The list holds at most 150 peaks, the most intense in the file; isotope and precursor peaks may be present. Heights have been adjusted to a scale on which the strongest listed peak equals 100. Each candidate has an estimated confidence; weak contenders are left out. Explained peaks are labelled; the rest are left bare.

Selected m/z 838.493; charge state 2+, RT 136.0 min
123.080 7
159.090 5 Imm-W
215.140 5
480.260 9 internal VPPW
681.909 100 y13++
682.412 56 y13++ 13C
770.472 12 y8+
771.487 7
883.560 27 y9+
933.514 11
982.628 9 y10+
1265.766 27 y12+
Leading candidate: VDVPPWVLPTAAVALK
Chance of being right: 0.90
Share of listed intensity explained: 89%
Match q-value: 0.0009

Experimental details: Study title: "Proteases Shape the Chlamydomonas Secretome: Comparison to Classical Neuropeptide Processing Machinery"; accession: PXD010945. Organism of origin: Chlamydomonas reinhardtii. Experimental condition: material: soluble secretome of mating gametes; extract: SDS-PAGE gel slice, tryptic digest. The digesting enzyme was trypsin. MS instrument: Orbitrap Fusion.